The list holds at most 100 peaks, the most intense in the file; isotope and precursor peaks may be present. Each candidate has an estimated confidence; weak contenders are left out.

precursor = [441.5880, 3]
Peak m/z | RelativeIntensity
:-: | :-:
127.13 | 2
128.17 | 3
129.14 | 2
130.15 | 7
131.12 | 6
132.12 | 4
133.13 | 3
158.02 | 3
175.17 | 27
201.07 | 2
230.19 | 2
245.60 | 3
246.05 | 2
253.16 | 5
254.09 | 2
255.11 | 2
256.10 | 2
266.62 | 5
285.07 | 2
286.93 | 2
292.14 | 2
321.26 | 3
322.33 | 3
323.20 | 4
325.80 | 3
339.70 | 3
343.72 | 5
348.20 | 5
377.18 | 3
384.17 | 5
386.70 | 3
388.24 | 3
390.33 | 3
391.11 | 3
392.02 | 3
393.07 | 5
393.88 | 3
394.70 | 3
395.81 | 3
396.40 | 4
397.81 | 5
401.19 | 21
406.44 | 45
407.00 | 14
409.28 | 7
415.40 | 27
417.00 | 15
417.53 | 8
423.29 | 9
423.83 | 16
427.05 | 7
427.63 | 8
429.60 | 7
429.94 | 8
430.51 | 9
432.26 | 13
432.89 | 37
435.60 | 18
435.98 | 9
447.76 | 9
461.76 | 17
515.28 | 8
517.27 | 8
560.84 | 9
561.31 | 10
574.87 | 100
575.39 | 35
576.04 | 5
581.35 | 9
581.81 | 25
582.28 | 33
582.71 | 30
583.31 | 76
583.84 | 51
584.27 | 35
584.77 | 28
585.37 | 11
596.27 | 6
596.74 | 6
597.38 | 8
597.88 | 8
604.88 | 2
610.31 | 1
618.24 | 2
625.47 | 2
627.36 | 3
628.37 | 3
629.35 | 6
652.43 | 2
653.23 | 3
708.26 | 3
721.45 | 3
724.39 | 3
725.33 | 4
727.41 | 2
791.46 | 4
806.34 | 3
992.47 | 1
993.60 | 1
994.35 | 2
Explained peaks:
m/z 175.17: y1
m/z 396.40: y6 2+
m/z 401.19: y3
m/z 435.60: precursor-H2O 3+
m/z 461.76: b5 2+
m/z 574.87: b7 2+
m/z 791.46: y6
Peptide: (tmtpro)-ARYQVPER
Confidence: 0.85
Molecular formula: C52[13C]7H96N16[15N]2O16
Intensity explained: 19%
Bonds covered: 3 of 7
Protein match: Large ribosomal subunit protein uL15 (rplO, A0A291QDY6)
Protein positions: 45-52
Protein's organism: Streptomyces formicae
Order not fixed by the main ion series: A1-R2, Y3-V5, P6-E7

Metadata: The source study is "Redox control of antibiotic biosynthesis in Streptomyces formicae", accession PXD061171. The sample derives from Streptomyces formicae. Sample conditions: material: whole-cell biomass; medium: SFM agar; time: 5 days growth. The protease used was trypsin. Spectra from Orbitrap Eclipse, fragmentation method CID. Fragment tolerance: 0.5 m/z.